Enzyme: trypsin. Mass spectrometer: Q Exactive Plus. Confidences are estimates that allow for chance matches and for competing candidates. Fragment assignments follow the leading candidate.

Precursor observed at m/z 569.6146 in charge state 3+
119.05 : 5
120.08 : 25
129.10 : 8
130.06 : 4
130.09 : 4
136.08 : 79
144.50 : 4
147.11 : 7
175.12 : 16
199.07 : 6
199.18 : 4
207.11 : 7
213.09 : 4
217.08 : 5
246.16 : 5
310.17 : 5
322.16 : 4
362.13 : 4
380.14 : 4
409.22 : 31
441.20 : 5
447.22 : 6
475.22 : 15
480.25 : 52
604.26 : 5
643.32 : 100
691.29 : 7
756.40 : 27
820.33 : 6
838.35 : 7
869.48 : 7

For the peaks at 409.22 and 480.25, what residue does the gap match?
The gap is 71.03, which matches alanine (A), residue mass 71.04.

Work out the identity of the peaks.
y1 at 175.12, y2 at 246.16, y3 at 409.22, y4 at 480.25, y5 at 643.32, y5^2+ at 322.16, y6 at 756.40, y7 at 869.48, b2 at 217.08, b3 at 380.14, b7 at 838.35, b2-H2O at 199.07, b3-H2O at 362.13, b4-H2O at 475.22, b5-H2O at 604.26, b6-H2O at 691.29, b7-H2O at 820.33, Imm-Y at 136.08

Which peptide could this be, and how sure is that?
{"ESYIESELIYAYAR": "confident, 99%"}

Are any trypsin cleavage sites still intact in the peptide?
None were missed.

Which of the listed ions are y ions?
y1, y2, y3, y4, y5, y6 and y7.

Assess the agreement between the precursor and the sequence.
Calculation gives m/z 569.6139, hence an error of +1.2 ppm.

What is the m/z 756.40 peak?
That peak, m/z 756.40, is y6: the last 6 residues (IYAYAR), charge 1+.